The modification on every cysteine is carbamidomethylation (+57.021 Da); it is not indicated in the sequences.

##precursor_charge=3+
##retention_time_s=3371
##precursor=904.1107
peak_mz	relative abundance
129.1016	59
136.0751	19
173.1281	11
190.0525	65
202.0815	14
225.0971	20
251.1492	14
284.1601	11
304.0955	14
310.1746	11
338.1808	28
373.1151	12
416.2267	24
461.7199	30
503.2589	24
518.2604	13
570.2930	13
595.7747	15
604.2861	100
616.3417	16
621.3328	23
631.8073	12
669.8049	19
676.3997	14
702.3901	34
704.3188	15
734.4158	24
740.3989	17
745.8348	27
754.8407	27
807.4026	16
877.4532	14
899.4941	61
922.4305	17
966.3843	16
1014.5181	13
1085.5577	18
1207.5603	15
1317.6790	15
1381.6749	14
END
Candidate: KIAQNDHDLGDMSTVADPSVISHLF, 0.90
Mods: none; Error: +1.3 ppm; Cleavages seen: 11 of 24; Source protein: Acetyl-coenzyme A synthetase, cytoplasmic (ACSS2, Q9NR19); Residues: 669-693; Measured neutral mass: 2709.310 Da; Stretches of unproven order: K1-H7, G10-D11, S13-V15, P18-V20, H23-F25
Matched peaks:
- 416.23: y3
- 503.26: y4
- 616.34: y5
- 899.49: y8
- 1014.52: y9
- 1085.56: y10
- 807.40: b7
- 922.43: b8
- 461.72: b8^2
- 518.26: b9^2
- 1207.56: b11
- 604.29: b11^2
- 669.80: b12^2
- 595.77: b11-NH3^2
- 704.32: b13-H2O^2
- 754.84: b14-H2O^2
- 225.10: SH internal
- 251.15: HL internal
- 284.16: PSV internal
- 304.10: GDM internal
- 338.18: ISH internal
- 621.33: PSVISH internal

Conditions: Biological source: Homo sapiens. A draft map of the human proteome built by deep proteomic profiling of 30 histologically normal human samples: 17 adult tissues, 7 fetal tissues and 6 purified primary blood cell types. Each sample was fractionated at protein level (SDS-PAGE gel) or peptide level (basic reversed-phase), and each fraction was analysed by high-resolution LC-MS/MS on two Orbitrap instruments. Experimental condition: clinical group: histologically normal; time: fetal; material: testis; extract: basic reversed-phase peptide fractionation; method: basic reversed-phase fractionation, LTQ Orbitrap Elite; fraction: 29. MS2 fragmentation method: HCD.